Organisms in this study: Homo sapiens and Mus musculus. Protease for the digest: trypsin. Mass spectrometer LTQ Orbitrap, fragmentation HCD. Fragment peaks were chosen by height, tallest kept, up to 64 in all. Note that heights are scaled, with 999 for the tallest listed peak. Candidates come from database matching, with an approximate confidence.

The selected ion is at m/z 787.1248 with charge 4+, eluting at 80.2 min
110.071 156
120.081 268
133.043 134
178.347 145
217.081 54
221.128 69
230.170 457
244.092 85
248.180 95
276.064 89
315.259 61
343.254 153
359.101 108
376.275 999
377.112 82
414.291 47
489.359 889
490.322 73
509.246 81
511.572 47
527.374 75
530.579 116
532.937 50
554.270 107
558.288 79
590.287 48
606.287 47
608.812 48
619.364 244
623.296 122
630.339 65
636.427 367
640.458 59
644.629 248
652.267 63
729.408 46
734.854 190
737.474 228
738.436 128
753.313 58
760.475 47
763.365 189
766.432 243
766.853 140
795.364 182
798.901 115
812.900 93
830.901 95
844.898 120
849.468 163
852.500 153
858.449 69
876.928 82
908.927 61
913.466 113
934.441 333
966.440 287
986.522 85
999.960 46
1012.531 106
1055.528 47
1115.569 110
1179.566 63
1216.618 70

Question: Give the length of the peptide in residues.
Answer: It has 22 residues.

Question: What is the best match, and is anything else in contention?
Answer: [+229.1629]-LFEFM[+15.9949]HETHDGVQDMAC[+57.0215]DTFIK[+229.1629]
Confidence: 99%
Could also be: n/a

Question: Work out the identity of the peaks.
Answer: [(110.07, "H immonium"), (120.08, "F immonium"), (133.04, "C(cam) immonium"), (217.08, "int DT"), (230.17, "tag ion"), (244.09, "int QD"), (276.06, "int C[+57.0215]D"), (315.26, "a(1)"), (343.25, "b(1)"), (359.10, "int C[+57.0215]DT-H2O"), (376.28, "y(1)"), (377.11, "int C[+57.0215]DT"), (489.36, "y(2)"), (490.32, "b(2)"), (511.57, "b(10)+++"), (530.58, "b(11)+++"), (590.29, "b(7)++"), (606.29, "b(13)+++"), (619.36, "b(3)"), (636.43, "y(3)"), (644.63, "b(14)+++"), (737.47, "y(4)"), (738.44, "a(4)"), (766.43, "b(4)"), (766.85, "b(10)++"), (795.36, "b(11)++"), (844.90, "b(12)++"), (849.47, "b(5)-CH4SO"), (852.50, "y(5)"), (908.93, "b(13)++"), (913.47, "b(5)"), (966.44, "b(14)++"), (986.52, "b(6)-CH4SO"), (1012.53, "y(6)"), (1115.57, "b(7)-CH4SO"), (1179.57, "b(7)"), (1216.62, "b(8)-CH4SO")]

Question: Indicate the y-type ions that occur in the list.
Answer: y1, y2, y3, y4, y5 and y6.

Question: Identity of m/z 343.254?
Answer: m/z 343.254: b(1), the first residue (L), charge 1+.

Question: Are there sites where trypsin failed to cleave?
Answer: Missed cleavages: none.